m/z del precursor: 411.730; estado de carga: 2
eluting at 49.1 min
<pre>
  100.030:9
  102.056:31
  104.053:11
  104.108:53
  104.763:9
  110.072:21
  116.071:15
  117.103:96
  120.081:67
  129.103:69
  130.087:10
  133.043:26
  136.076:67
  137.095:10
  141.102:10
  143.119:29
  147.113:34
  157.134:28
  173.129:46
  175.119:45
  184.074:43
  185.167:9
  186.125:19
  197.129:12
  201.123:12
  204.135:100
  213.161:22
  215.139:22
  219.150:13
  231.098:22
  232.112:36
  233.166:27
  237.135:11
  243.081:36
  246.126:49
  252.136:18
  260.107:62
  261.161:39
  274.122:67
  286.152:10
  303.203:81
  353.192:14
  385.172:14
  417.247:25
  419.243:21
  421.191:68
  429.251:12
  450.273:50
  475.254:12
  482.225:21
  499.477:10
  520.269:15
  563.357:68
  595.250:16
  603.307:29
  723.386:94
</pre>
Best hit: VC(cam)IFVGK
Confidence in the match: 99%
Calculated mass: 821.4469 Da | Matched intensity: 42% | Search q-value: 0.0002 | Order not shown by the fragments: none
Matched peaks: immonium F 120.081 | y1-H2O 129.103 | y1-NH3 130.087 | immonium C(cam) 133.043 | y1 147.113 | y2-H2O 186.125 | y2 204.135 | a2 232.112 | b2 260.107 | y3 303.203 | internal C(cam)IF 421.191 | y4 450.273 | y5 563.357 | y6 723.386

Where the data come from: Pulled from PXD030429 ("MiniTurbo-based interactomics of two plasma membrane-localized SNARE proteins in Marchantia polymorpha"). The sample is from Marchantia polymorpha. Digestion protease: trypsin. Fragmentation: HCD; instrument: Q Exactive.